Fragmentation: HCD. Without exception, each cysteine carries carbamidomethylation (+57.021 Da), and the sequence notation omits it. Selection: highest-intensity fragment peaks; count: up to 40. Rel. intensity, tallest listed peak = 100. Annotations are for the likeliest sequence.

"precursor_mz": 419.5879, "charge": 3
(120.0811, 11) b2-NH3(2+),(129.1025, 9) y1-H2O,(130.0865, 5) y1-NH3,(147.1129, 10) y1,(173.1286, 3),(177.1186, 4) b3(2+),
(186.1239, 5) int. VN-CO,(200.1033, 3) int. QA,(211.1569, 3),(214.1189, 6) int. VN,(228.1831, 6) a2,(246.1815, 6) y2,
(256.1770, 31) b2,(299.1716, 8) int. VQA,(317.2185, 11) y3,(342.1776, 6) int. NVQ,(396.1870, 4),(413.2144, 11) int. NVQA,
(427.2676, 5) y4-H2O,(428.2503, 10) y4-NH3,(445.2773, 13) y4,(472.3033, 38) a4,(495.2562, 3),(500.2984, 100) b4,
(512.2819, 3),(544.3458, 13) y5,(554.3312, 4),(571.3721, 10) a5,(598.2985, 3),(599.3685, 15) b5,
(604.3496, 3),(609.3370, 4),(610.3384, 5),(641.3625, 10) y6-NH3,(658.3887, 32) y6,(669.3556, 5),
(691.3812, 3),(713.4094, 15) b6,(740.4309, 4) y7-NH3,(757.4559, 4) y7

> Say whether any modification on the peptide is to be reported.
None to report.

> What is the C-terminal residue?
K, lysine.

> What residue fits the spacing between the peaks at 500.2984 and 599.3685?
The gap comes to 99.0701. The residue that fits is valine (V), residue mass 99.0684.

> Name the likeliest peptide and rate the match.
RVPFVNVQAVK
Confidence: 99%
Also possible: none found

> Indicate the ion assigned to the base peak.
The m/z 500.2984 peak is b4, meaning the first 4 residues (RVPF), charge 1+.

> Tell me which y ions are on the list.
y1, y2, y3, y4, y5, y6 and y7.